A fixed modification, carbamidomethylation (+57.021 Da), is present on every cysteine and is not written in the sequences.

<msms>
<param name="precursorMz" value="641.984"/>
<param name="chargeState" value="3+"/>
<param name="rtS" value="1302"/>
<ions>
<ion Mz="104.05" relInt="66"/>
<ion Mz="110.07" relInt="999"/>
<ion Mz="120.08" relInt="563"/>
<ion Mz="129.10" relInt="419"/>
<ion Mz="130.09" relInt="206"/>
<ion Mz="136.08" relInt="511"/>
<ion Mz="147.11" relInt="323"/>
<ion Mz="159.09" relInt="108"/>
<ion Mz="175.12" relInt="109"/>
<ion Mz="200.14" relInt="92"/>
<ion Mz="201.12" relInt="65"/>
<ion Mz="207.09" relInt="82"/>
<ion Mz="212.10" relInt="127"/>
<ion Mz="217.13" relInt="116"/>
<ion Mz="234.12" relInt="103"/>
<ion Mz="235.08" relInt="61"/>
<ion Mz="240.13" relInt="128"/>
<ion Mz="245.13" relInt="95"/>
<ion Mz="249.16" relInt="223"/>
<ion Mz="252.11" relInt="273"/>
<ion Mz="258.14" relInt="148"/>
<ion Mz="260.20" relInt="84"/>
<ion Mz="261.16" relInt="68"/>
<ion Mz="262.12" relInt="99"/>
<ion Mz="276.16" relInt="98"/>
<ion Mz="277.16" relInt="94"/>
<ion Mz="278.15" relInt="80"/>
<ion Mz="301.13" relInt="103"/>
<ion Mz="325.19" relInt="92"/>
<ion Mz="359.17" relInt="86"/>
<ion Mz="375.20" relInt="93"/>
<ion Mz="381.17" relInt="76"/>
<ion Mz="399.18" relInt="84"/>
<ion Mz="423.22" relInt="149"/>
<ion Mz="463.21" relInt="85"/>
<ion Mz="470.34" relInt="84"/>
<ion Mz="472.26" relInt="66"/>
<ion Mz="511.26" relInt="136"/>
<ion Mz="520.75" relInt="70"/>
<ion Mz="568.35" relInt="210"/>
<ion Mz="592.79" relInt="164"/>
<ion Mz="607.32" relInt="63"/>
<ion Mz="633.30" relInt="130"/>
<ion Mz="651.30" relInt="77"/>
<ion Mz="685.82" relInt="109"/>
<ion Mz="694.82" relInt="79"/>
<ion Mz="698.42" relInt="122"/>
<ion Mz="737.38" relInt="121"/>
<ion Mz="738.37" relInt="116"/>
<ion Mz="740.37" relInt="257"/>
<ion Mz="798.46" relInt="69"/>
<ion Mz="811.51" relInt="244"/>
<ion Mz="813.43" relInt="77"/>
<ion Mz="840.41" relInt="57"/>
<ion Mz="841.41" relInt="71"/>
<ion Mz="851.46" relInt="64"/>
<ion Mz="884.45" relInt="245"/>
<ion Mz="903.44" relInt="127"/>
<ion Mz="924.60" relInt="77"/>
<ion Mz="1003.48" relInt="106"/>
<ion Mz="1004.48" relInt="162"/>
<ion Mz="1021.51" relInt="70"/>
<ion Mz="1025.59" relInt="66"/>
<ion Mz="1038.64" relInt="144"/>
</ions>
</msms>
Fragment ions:
Imm-H: 110.07
Imm-F: 120.08
Imm-Y: 136.08
y_1-H2O: 129.10
y_1: 147.11
b_2: 252.11
b_6: 740.37
y_7: 884.45
y_1-NH3: 130.09
y_9^2: 592.79
y_8-NH3: 1004.48
y_3: 423.22
y_2-H2O: 258.14
y_8^2: 511.26
b_7: 903.44
y_6: 737.38
b_11-H2O^2: 685.82
int. YH: 301.13
int. NF-CO: 234.12
int. NF: 262.12
y_2: 276.16
int. NFL: 375.20
b_3: 399.18
b_11^2: 694.82
b_10^2: 651.30
b_3-H2O: 381.17
y_8: 1021.51
b_8^2: 520.75
int. FL: 261.16
int. SI: 201.12
b_2-NH3: 235.08
Interpretation: HNFLLDYHFNSIFEK (high, 99%)
PTMs: none
Elemental formula: C92H126N22O24
Calculated monoisotopic mass: 1922.9315 Da
Explained intensity: 64%
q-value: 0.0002
Taxon: Plasmodium falciparum
Stretches of unproven order: H1-N2, L4-D6

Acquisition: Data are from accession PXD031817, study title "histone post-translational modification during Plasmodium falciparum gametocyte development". The analysed material came from Plasmodium falciparum 3D7. The study characterizes histone post-translational modifications in Plasmodium falciparum gametocytes across development. Histones were extracted from early (day 4, stage II), middle (day 8, stage III-IV) and late (day 12, stage V) gametocytes and analysed by mass spectrometry. Conditions of this sample: strain: 3D7; material: gametocytes; extract: acid-extracted histones, in-gel digest. Protease used: trypsin. Which instrument? Q Exactive Plus.